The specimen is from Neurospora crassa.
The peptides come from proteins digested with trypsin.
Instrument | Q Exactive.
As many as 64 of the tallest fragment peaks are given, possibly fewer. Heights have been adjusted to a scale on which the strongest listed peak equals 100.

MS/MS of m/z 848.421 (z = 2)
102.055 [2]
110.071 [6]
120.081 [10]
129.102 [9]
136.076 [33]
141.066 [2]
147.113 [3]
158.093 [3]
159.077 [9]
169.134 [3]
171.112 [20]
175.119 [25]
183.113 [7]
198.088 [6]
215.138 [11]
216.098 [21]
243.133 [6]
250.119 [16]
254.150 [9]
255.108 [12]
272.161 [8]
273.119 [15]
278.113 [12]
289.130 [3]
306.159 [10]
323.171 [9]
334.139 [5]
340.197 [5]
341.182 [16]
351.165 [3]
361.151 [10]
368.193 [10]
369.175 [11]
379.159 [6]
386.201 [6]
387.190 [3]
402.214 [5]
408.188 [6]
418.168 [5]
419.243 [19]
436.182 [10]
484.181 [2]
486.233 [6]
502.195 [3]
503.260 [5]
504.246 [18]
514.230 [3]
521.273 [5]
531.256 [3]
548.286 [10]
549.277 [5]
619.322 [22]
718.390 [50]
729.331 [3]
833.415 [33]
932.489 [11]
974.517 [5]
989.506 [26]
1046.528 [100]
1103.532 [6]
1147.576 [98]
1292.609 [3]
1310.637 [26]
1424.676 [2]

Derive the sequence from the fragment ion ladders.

The 2+ precursor at m/z 848.421 corresponds to a neutral mass of 1694.827 Da.

The y ladder begins at 19.018 (water plus a proton) and is read from the C-terminus:
y1 175.119: +156.101 = R
y2 306.159: +131.040 = M
y3 419.243: +113.084 = L/I
y4 548.286: +129.043 = E
y5 619.322: +71.036 = A
y6 718.390: +99.068 = V
y7 833.415: +115.025 = D
y8 932.489: +99.074 = V
y9 989.506: +57.017 = G
y10 1046.528: +57.022 = G
y11 1147.576: +101.048 = T
y12 1310.637: +163.061 = Y
y13 1424.676: +114.039 = N
The whole peptide (MH+) lies 271.16 above the last y ion, matching a stretch that the mass alone does not identify

The b-ion series, read from the N-terminus, with a start of 1.007 (one proton):
b2 171.112: +170.105 = a gap, perhaps A + V, or G + L/I
b3 272.161: +101.049 = T
b4 386.201: +114.040 = N

These singly charged ions give only part of the sequence: (170.105 Da)TNYTGGVDVAELMR. Mass does not tell L from I, so L stands for either.

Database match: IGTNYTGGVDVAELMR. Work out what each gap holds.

170.105 Da is IG, whose residues add up to 170.106.
The peptide's calculated mass is 1694.830 Da.

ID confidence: 99%
Peak assignments: 102.055 immonium E; 136.076 immonium Y; 141.066 internal GT-H2O; 158.093 y1-NH3; 159.077 internal GT; 171.112 b2; 175.119 y1; 198.088 internal TN-H2O; 215.138 internal EL-CO; 216.098 internal TN; 243.133 internal EL; 250.119 internal NY-CO; 254.150 b3-H2O; 255.108 internal GTN-H2O; 272.161 b3; 273.119 internal GTN; 278.113 internal NY; 289.130 y2-NH3; 306.159 y2; 361.151 internal TNY-H2O; 368.193 b4-H2O; 369.175 b4-NH3; 379.159 internal TNY; 386.201 b4; 402.214 y3-NH3; 419.243 y3; 436.182 internal GTNY; 531.256 b5-H2O; 548.286 y4; 619.322 y5; 718.390 y6; 833.415 y7; 932.489 y8; 989.506 y9; 1046.528 y10; 1147.576 y11; 1310.637 y12; 1424.676 y13